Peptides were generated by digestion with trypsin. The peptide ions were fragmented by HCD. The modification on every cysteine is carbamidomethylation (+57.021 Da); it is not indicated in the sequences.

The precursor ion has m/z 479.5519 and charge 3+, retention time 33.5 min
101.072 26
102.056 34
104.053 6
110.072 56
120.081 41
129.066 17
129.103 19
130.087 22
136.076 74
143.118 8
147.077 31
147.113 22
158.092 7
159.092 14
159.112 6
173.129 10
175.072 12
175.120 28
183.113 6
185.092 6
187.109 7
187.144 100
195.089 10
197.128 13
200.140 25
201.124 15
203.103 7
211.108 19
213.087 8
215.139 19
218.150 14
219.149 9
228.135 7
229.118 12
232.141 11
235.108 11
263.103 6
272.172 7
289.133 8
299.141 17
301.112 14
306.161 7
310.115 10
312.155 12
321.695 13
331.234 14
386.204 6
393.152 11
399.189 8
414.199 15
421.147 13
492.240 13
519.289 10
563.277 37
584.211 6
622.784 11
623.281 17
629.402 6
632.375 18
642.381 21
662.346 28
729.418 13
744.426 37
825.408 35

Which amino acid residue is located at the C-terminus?
That is arginine (R).

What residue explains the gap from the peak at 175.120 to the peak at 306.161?
A residue mass of 131.040, that of methionine (M), matches the observed gap of 131.041.

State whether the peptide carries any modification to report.
No, none.

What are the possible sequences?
{"SSQDGHYVAWMR": "almost certain"}

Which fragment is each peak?
- imm(Q), 101.072
- imm(M), 104.053
- imm(H), 110.072
- imm(Y), 136.076
- a2, 147.077
- y1-NH3, 158.092
- imm(W), 159.092
- b2, 175.072
- y1, 175.120
- y2-NH3, 289.133
- y2, 306.161
- DGH internal, 310.115
- y3, 492.240
- y4, 563.277
- y10-H2O++, 622.784
- y10-NH3++, 623.281
- y5, 662.346
- y6, 825.408

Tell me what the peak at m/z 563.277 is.
The peak at m/z 563.277 is assigned to y4, which represents the last 4 residues (AWMR), charge 1+.

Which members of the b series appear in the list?
b2.